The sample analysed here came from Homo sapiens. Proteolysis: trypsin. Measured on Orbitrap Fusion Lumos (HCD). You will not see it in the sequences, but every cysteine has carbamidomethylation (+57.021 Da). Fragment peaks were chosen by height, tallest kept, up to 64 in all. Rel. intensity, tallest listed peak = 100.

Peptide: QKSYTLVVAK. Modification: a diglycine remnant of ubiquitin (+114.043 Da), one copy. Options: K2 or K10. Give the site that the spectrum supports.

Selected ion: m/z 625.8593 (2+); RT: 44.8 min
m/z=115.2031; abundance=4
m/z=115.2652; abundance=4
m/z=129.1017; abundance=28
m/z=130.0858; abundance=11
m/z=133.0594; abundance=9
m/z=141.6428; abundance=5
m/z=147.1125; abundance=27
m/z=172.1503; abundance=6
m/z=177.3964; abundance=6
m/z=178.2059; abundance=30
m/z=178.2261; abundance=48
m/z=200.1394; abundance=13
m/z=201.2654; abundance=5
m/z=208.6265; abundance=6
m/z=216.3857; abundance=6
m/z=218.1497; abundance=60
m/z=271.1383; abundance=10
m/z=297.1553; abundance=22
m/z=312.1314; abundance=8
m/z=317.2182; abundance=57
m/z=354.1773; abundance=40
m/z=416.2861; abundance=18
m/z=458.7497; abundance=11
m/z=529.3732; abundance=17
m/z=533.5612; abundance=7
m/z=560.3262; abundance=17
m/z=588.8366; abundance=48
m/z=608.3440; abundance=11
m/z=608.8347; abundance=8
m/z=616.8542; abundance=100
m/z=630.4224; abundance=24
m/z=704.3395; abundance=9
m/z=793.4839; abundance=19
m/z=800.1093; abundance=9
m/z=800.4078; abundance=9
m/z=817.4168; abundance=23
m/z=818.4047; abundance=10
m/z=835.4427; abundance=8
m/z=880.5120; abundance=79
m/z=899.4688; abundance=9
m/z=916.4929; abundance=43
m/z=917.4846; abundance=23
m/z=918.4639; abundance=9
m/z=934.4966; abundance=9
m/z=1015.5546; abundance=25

On the basis of y2 at 218.1497, y3 at 317.2182 and y8 at 880.5120, the site that fits is K2, not K10. It sits on K2: QK(+114.04)SYTLVVAK.

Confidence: 99%
Annotation: precursor-18^2 at 616.85; y8 at 880.51; y2 at 218.15; y3 at 317.22; b7-18 at 916.49; b2-17 at 354.18; y1-18 at 129.10; y1 at 147.11; b8-18 at 1015.55; y6 at 630.42; b6-18 at 817.42; y7 at 793.48; y4 at 416.29; y5 at 529.37; y2-18 at 200.14; b7-18^2 at 458.75; y1-17 at 130.09; b6-17 at 818.40; b7 at 934.50; b5-18 at 704.34